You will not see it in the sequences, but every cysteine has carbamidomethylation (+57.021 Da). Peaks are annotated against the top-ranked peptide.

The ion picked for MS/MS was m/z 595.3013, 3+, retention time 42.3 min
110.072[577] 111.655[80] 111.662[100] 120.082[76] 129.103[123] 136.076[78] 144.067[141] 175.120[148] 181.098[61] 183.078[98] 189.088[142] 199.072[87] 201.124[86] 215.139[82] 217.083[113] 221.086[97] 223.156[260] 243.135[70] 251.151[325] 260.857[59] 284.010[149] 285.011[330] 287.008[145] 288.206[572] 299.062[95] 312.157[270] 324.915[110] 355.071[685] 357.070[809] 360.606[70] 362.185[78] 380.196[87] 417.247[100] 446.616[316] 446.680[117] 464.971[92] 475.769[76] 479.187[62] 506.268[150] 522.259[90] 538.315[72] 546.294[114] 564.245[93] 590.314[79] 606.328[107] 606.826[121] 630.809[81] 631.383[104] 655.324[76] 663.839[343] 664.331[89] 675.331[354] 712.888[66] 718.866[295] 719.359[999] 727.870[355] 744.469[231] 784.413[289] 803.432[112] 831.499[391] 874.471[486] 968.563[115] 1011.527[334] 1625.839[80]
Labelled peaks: {"y12-17^2": 719.359, "imm. H": 110.072, "y2": 288.206, "y7": 874.471, "y12^2": 727.870, "y5": 675.331, "y11^2": 663.839, "y8": 1011.527, "int. LH": 251.151, "y12-18^2": 718.866, "y13^2": 784.413, "b3-18": 312.157, "int. LH-28": 223.156, "y8^2": 506.268, "y1": 175.120, "a2": 189.088, "y10^2+i": 606.826, "y4": 546.294, "b2": 217.083, "y6": 803.432, "y10^2": 606.328, "y3": 417.247, "b2-18": 199.072, "int. SL": 201.124, "int. TI": 215.139, "y11-17^2": 655.324, "int. EL": 243.135}
Top candidate: DTIQDSLHAKEEELR 0.99
Calculated monoisotopic mass: 1782.8748 Da
Share of listed intensity explained: 55%
Bonds covered: 12 of 14
Measured neutral mass: 1782.882 Da
Residues whose order the peaks leave open: D1-T2, S6-L7

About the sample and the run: The specimen is from Homo sapiens. Spectra were acquired by HCD fragmentation.